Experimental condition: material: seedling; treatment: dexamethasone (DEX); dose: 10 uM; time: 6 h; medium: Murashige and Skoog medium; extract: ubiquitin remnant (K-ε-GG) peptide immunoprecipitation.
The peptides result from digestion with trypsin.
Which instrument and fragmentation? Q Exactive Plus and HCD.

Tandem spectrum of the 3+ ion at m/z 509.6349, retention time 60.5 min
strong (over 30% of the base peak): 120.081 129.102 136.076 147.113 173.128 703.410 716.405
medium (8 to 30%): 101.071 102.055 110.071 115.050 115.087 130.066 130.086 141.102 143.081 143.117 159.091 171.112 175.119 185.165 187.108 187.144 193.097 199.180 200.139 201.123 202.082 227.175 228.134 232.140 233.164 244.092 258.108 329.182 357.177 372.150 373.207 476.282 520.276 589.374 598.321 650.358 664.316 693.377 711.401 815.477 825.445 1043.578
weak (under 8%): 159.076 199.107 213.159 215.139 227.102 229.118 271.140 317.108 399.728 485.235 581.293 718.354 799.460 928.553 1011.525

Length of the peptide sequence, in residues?
Peptide length = 12 residues.

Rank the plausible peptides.
LLNEQILNLSK[GG]K - 0.99

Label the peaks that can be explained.
Imm-Q 101.071 | Imm-E 102.055 | y1-18 129.102 | y1-17 130.086 | y1 147.113 | a2 199.180 | b2 227.175 | y3 476.282 | b5-17 581.293 | b5 598.321 | y5 703.410 | b6 711.401 | y6-17 799.460